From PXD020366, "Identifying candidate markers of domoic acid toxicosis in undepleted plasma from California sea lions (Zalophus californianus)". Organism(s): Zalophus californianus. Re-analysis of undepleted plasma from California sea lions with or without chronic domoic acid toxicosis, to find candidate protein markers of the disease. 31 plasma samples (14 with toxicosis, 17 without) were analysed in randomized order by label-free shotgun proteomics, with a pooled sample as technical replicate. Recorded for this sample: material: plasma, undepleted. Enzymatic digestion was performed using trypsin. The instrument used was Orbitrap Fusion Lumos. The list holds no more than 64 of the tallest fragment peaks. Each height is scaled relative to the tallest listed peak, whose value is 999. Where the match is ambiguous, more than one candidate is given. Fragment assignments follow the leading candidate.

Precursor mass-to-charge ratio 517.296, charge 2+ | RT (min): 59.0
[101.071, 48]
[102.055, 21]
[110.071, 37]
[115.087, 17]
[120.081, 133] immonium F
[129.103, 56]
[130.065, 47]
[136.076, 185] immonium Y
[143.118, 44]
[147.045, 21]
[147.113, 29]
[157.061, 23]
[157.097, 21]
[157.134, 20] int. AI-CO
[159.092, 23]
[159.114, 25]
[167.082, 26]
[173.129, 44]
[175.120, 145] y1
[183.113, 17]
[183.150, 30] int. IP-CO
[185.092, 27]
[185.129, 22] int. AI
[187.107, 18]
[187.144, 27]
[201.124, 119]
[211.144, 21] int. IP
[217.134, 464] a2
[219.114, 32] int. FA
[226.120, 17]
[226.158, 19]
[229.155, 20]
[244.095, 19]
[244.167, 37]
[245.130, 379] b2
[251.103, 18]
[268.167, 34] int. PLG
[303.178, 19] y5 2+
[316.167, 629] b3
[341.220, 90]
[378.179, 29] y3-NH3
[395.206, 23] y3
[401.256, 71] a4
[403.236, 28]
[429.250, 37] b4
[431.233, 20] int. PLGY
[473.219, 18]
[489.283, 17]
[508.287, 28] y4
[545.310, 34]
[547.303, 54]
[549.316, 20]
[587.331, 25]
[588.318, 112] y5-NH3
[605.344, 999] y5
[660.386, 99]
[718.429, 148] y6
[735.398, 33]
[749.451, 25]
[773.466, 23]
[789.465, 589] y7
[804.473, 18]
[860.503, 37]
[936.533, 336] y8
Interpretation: PFAIPLGYR
Estimated confidence: confident, 99%
Competing matches: none
Modified residues: none | Molecular formula: C51H76N12O11 | Explained intensity: 77% | Bonds covered: 7 of 8 | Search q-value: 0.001 | Source protein: Carboxylic ester hydrolase (CEL, A0A6J2EUD8) | Location: 473-481 | Stretches of unproven order: G7-Y8